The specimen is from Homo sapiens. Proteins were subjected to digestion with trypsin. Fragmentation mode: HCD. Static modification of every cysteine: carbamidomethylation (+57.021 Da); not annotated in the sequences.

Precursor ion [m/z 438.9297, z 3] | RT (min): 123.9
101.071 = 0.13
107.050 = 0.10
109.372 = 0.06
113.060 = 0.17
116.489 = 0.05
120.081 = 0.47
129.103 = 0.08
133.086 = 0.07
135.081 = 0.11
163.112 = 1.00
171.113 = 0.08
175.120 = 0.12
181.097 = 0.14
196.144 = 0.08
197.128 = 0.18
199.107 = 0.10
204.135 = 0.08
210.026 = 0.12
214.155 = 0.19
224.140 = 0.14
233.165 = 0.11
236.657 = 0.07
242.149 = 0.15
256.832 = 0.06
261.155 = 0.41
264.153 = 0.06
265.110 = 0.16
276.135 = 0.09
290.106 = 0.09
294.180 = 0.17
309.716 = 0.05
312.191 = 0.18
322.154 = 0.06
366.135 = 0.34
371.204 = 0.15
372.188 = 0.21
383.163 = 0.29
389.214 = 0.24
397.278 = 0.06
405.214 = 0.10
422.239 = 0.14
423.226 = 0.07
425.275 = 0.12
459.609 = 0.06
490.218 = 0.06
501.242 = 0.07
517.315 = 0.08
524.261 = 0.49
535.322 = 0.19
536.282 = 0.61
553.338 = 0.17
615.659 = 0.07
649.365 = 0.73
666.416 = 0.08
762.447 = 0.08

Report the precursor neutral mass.
With 1.00728 as the proton mass, (m/z − 1.00728) × 3 = 1313.767 Da.

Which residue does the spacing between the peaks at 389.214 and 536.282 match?
Peak-to-peak difference 147.068; matches phenylalanine (F), residue mass 147.068.

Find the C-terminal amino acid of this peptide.
Lysine, written K.

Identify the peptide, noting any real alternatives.
QLPTLILFQGGK, probability 99%

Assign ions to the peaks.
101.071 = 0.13 [a1]
107.050 = 0.10 [unassigned]
109.372 = 0.06 [unassigned]
113.060 = 0.17 [unassigned]
116.489 = 0.05 [unassigned]
120.081 = 0.47 [imm F]
129.103 = 0.08 [y1-H2O]
133.086 = 0.07 [unassigned]
135.081 = 0.11 [unassigned]
163.112 = 1.00 [unassigned]
171.113 = 0.08 [int. PT-CO]
175.120 = 0.12 [unassigned]
181.097 = 0.14 [int. PT-H2O]
196.144 = 0.08 [unassigned]
197.128 = 0.18 [unassigned]
199.107 = 0.10 [int. PT]
204.135 = 0.08 [y2]
210.026 = 0.12 [unassigned]
214.155 = 0.19 [a2]
224.140 = 0.14 [b2-H2O]
233.165 = 0.11 [unassigned]
236.657 = 0.07 [unassigned]
242.149 = 0.15 [b2]
256.832 = 0.06 [unassigned]
261.155 = 0.41 [y3]
264.153 = 0.06 [unassigned]
265.110 = 0.16 [unassigned]
276.135 = 0.09 [int. FQ]
290.106 = 0.09 [unassigned]
294.180 = 0.17 [int. LPT-H2O]
309.716 = 0.05 [unassigned]
312.191 = 0.18 [int. LPT]
322.154 = 0.06 [unassigned]
366.135 = 0.34 [unassigned]
371.204 = 0.15 [y4-H2O]
372.188 = 0.21 [y4-NH3]
383.163 = 0.29 [unassigned]
389.214 = 0.24 [y4]
397.278 = 0.06 [unassigned]
405.214 = 0.10 [unassigned]
422.239 = 0.14 [b4-H2O]
423.226 = 0.07 [b4-NH3]
425.275 = 0.12 [int. LPTL]
459.609 = 0.06 [unassigned]
490.218 = 0.06 [unassigned]
501.242 = 0.07 [unassigned]
517.315 = 0.08 [unassigned]
524.261 = 0.49 [unassigned]
535.322 = 0.19 [b5-H2O]
536.282 = 0.61 [y5]
553.338 = 0.17 [b5]
615.659 = 0.07 [unassigned]
649.365 = 0.73 [y6]
666.416 = 0.08 [b6]
762.447 = 0.08 [y7]